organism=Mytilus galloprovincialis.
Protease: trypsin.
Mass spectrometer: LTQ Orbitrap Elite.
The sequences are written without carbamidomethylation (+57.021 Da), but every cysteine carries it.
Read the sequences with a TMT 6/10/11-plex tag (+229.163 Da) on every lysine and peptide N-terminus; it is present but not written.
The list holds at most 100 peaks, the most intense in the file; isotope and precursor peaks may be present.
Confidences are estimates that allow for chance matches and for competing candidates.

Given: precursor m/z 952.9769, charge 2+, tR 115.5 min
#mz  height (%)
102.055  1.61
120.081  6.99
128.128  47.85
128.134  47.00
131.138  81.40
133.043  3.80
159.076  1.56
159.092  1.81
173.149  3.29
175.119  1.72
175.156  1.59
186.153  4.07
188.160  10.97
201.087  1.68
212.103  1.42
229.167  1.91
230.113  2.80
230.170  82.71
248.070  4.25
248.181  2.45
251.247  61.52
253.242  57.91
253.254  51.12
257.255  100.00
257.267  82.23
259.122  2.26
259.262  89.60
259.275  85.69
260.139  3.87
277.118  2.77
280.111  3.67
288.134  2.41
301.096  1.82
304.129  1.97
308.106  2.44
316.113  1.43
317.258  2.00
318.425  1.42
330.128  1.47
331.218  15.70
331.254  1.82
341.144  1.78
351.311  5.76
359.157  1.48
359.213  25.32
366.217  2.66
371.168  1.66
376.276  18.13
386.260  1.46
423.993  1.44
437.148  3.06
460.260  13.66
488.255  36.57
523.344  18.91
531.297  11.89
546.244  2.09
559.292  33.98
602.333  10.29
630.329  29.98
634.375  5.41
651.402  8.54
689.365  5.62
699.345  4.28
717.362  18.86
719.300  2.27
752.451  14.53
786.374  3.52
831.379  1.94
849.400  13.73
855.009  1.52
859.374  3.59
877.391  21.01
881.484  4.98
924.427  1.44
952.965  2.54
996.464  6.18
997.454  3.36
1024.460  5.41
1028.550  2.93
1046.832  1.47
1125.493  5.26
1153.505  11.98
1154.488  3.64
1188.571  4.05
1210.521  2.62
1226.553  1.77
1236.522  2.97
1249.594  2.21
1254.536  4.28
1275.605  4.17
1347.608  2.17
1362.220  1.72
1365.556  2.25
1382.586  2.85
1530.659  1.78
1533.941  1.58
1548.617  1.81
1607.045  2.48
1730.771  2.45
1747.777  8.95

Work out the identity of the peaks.
ion	m/z
y1 +K	376.276
y2 +F	523.344
y3 +Q	651.402
y4 +T	752.451
y5 +E	881.484
b1 +E	359.213
b2 +E	488.255
b3 +A	559.292
b4 +A	630.329
b5 +S	717.362
b6 +C	877.391
b7 +F	1024.460
b8 +E	1153.505
y3-NH3	634.375
b5-H2O	699.345
b6-H2O	859.374
a1	331.218
a2	460.260
a3	531.297
a4	602.333
a5	689.365
a6	849.400
a7	996.464
AAS-H2O internal	212.103
AAS internal	230.113
ETQ-H2O internal	341.144
ETQ internal	359.157
CFE internal	437.148
imm. E	102.055
imm. F	120.081
imm. C(cam)	133.043
cleaved tag	230.170
tag reporter	128.128
tag reporter	128.134
tag reporter	131.138

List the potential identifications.
EEAASCFETQFK (0.99)

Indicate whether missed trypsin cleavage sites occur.
The peptide contains none.

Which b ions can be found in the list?
b1, b2, b3, b4, b5, b6, b7 and b8.

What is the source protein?
Uncharacterized protein (AM593_03097, A0A3L5TUH1), residues 43 to 54.